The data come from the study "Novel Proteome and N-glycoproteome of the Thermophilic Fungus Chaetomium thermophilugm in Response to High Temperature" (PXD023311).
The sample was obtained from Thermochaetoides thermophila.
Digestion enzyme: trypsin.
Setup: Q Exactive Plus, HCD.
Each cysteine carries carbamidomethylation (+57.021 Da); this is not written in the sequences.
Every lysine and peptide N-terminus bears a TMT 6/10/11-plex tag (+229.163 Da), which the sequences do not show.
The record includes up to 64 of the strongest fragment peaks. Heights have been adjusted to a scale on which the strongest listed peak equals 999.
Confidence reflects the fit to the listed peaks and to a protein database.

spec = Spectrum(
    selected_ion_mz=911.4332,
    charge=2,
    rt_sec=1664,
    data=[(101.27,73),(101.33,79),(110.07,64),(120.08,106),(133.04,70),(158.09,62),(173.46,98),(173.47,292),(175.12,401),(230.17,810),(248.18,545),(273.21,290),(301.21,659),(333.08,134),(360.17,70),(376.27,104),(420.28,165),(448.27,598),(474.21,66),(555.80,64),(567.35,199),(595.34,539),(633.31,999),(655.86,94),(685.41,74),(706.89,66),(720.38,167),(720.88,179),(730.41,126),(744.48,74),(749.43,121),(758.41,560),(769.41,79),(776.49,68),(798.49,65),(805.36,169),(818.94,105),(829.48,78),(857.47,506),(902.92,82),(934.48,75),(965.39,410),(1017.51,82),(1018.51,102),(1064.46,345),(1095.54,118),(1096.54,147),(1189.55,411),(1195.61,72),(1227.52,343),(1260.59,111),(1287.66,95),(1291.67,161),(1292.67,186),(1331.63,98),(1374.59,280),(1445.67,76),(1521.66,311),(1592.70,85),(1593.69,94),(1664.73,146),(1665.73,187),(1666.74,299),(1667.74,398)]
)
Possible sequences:
* AFFYVCGDAANMAR [almost certain]
Monoisotopic mass: 1820.8541 Da
Error: -1.2 ppm
Explained intensity: 67%
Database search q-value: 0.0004
Peak assignments:
y6+: 633.31
whole tag: 230.17
b1+: 301.21
b2+: 448.27
b4+: 758.41
b3+: 595.34
b5+: 857.47
b8+: 1189.55
y9+: 965.39
y1+: 175.12
y10+: 1064.46
y11+: 1227.52
y13+: 1521.66
a1+: 273.21
y12+: 1374.59
a3+: 567.35
y8+: 805.36
a2+: 420.28
int(CGD): 333.08
a4+: 730.41
b9+: 1260.59
F immonium: 120.08
b6+ isotope: 1018.51
b10+: 1331.63
parent-NH3++: 902.92
b6+: 1017.51
a5+: 829.48
b11+: 1445.67
C(cam) immonium: 133.04
y3-NH3+: 360.17
y4-NH3+: 474.21
y1-NH3+: 158.09